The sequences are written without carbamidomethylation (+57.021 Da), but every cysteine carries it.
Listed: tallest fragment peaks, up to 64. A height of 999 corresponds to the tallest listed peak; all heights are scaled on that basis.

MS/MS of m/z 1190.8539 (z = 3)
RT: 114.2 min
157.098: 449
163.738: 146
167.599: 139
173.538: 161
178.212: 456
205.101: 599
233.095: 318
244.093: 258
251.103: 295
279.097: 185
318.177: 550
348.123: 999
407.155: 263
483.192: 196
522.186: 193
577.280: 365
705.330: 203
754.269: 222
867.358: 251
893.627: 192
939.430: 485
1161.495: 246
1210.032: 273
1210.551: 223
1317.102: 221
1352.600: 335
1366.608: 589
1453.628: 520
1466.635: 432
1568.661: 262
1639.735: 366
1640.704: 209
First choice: TMDYQDLADVVCYTQKADSPTNDSFQCVNGK [90%]
Modifications: only the fixed ones; Chemical formula: C149H228N40O56S3; Monoisotopic mass: 3569.5385 Da; Precursor mass error: +0.4 ppm; Intensity explained: 72%; Order not fixed by the main ion series: T1-M2, Y4-Q5, D9-V10, V11-A17, P20-D23, S24-F25, C27-V28, N29-K31
Fragment ions: y3 318.177 | y5 577.280 | y6 705.330 | y8 939.430 | y12 1366.608 | y13 1453.628 | y14 1568.661 | y21^2 1210.032 | y23^2 1317.102 | y24^2 1352.600 | y26^2 1466.635 | b2 233.095 | b3 348.123 | b6 754.269 | b7 867.358 | a2 205.101 | int QD 244.093 | int DY-CO 251.103 | int DY 279.097 | int DYQ 407.155

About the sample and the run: Sample origin: Macaca mulatta. Sample details: material: depleted plasma; health: cortical injury of primary motor cortex; time: 14 days after injury (before second infusion). Proteins were cut into peptides with trypsin. Fragmentation by HCD; spectra measured on Orbitrap Fusion Lumos.